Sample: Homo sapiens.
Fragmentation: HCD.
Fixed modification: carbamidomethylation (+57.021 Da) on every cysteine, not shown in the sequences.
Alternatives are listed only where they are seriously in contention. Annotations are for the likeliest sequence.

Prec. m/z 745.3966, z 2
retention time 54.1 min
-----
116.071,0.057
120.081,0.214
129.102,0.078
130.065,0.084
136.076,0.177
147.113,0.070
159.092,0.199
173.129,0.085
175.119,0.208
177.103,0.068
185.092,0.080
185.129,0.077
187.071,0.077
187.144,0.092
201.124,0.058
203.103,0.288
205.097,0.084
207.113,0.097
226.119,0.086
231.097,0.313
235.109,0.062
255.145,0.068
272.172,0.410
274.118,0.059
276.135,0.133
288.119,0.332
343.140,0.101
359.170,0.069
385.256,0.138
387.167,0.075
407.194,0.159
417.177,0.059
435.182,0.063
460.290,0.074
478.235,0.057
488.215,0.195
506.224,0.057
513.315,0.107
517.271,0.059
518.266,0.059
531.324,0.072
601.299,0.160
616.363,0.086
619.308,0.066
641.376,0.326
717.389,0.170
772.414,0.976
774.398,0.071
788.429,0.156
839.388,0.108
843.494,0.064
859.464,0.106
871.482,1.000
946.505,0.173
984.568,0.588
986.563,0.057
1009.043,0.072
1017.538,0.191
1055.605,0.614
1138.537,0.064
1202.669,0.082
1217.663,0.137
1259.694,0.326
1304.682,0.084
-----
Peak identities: 120.081 = imm(F); 175.119 = y1+; 177.103 = internal GF-CO; 185.129 = internal AL; 187.071 = internal EG; 203.103 = a2+; 205.097 = internal GF; 231.097 = b2+; 255.145 = y2-NH3+; 272.172 = y2+; 276.135 = internal GFA; 288.119 = b3+; 385.256 = y3+; 417.177 = b4-H2O+; 488.215 = b5-H2O+; 506.224 = b5+; 513.315 = y4+; 601.299 = b6-H2O+; 619.308 = b6+; 641.376 = y5+; 772.414 = y6+; 871.482 = y7+; 984.568 = y8+; 1055.605 = y9+; 1202.669 = y10+; 1259.694 = y11+
Interpretation: TEGFALVMQQLPR
Estimated confidence: near certain
Mods: none
Mass error: +1.9 ppm
Cleavages seen: 11 of 12
From protein: Cytoplasmic dynein 2 intermediate chain 2 (DYNC2I2, Q96EX3)
Taxon: Homo sapiens
Neutral mass: 1488.779 Da
Stretches of unproven order: T1-E2